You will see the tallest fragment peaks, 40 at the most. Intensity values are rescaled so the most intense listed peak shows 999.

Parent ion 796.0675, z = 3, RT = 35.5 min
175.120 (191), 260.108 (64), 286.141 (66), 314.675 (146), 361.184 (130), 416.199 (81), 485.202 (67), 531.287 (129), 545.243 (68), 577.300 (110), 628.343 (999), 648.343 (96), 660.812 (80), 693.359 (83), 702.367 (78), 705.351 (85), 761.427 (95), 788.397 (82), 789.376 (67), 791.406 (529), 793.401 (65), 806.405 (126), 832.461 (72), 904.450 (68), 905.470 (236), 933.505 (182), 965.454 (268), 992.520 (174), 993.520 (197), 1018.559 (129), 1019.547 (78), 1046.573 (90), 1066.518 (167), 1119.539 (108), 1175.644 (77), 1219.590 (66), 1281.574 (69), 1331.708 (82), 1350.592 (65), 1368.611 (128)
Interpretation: KDLYANTVLSGGSTM(cam)YPGIADR
Probability correct: 35%
Interpreted peaks: [(175.120, "y1"), (314.675, "y6 2+"), (361.184, "y3"), (531.287, "y5"), (628.343, "y6"), (705.351, "b6"), (788.397, "b7-H2O"), (789.376, "b7-NH3"), (791.406, "y7"), (806.405, "b7"), (905.470, "b8"), (1018.559, "b9"), (1281.574, "y12"), (1350.592, "y13-H2O"), (1368.611, "y13")]

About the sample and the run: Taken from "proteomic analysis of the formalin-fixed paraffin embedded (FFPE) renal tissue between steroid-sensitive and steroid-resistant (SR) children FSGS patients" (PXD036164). Source organism: Homo sapiens. Sample details: material: kidney biopsy, formalin-fixed paraffin-embedded; clinical group: focal segmental glomerulosclerosis (children). Proteins were subjected to digestion with trypsin. The instrument was Q Exactive HF, and the fragmentation method was HCD.